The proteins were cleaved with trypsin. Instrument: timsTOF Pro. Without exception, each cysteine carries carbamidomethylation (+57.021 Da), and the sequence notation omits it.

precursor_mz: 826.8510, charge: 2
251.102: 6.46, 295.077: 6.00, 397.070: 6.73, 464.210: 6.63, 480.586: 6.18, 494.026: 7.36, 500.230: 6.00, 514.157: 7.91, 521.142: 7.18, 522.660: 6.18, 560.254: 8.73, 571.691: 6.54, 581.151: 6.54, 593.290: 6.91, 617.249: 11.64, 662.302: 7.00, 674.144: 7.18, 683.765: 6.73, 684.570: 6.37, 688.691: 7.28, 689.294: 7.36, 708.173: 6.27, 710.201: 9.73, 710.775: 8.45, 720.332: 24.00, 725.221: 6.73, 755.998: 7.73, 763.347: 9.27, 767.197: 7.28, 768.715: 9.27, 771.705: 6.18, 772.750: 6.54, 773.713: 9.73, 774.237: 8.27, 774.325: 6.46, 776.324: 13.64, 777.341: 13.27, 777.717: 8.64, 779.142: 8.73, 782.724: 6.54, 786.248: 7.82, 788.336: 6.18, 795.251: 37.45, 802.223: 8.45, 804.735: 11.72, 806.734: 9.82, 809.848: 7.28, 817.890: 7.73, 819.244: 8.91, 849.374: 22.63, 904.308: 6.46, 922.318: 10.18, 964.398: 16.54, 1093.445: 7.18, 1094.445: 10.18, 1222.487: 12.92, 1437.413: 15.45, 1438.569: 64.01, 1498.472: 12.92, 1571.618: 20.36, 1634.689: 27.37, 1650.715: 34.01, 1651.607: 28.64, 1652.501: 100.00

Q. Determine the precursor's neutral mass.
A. Multiplying (m/z − 1.00728) by 2 gives a neutral mass of 1651.687 Da.

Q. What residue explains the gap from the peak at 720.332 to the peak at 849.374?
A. Gap: 129.042 | Match: glutamate (E) | Residue mass: 129.043

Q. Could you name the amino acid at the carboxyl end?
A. It is lysine (K).

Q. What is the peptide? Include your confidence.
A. TLSEEEDEQQMEGK
Est. probability: 0.99

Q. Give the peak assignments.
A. y12+ (1438.569); y6+ (720.332); y7+ (849.374); y8+ (964.398); y13++ (776.324); y10+ (1222.487); b5+ (560.254); y12-H2O++ (710.775); b6+ (689.294); y9+ (1093.445); y4+ (464.210)

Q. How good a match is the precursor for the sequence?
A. The computed m/z is 826.8514; the error is therefore -0.5 ppm.